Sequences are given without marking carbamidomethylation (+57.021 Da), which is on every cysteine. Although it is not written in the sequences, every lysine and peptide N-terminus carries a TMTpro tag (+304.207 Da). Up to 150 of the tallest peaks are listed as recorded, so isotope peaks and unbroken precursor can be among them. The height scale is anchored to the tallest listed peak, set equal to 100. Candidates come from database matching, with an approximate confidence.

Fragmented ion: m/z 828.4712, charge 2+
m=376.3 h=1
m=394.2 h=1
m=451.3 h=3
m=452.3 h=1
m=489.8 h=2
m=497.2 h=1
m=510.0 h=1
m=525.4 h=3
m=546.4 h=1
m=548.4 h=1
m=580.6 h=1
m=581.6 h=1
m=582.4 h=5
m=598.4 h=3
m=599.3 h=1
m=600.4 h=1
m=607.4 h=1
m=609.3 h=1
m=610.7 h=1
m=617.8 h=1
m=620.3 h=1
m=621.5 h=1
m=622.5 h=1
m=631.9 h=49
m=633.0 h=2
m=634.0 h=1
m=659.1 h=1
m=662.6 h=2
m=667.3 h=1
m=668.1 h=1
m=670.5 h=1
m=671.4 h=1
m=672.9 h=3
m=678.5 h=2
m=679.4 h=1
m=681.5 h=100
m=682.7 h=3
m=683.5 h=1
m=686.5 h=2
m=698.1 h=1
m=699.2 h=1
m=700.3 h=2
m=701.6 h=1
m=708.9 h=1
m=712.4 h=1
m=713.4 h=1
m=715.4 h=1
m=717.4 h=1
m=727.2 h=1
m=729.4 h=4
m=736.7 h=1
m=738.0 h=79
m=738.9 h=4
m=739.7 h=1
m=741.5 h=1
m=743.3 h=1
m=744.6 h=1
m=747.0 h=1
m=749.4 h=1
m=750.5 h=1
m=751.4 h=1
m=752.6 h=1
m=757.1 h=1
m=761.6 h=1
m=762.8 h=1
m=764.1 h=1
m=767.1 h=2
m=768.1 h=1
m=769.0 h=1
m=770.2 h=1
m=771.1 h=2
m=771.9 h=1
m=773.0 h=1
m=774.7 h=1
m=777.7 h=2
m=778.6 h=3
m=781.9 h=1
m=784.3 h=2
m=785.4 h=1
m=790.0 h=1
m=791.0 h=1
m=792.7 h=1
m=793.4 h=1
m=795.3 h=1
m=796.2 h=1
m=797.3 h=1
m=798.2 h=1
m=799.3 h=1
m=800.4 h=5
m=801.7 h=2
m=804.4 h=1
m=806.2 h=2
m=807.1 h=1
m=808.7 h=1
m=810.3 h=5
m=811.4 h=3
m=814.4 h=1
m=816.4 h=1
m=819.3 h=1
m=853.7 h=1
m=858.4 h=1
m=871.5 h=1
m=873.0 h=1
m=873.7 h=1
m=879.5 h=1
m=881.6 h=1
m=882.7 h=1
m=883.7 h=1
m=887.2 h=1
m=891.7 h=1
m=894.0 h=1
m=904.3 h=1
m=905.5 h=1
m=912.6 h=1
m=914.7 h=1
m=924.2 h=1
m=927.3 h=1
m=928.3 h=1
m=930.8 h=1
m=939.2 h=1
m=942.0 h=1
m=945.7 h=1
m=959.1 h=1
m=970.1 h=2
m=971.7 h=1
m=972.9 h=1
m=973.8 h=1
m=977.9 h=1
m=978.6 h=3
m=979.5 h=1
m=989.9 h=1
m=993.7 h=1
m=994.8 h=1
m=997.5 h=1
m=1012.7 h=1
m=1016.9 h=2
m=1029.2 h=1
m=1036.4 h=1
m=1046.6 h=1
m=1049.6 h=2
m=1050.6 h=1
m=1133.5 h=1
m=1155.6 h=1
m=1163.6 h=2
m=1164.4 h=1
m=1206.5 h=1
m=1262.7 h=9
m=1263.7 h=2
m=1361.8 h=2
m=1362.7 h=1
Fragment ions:
b6	978.6
b7 +A	1049.6
b8 +N	1163.6
b9 +V	1262.7
b10 +V	1361.8
b6+i	979.5
b7+i	1050.6
b8+i	1164.4
b10+i	1362.7
Proposed sequence: AFVEQVANVVLY
Confidence: 90%
Molecular formula: C72[13C]7H123N15[15N]2O21
Calculated monoisotopic mass: 1654.9255 Da
Precursor error: +1.4 ppm
Bonds covered: 5 of 11
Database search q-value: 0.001
Source protein: S-arrestin (SAG, P10523)
Species: Homo sapiens
Neutral mass: 1654.928 Da

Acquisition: This sample is of Homo sapiens origin. Recorded for this sample: material: retina (macular punch inferior to fovea); mixed in multiplex: post-mortem interval 12 h and 18 h, 7 donors; fraction: high pH fraction 30% acetonitrile. Proteins were subjected to digestion with trypsin. For these measurements the instrument was Orbitrap Eclipse and fragmentation was done by CID. Low-resolution MS/MS; allow 0.5 m/z on fragment masses.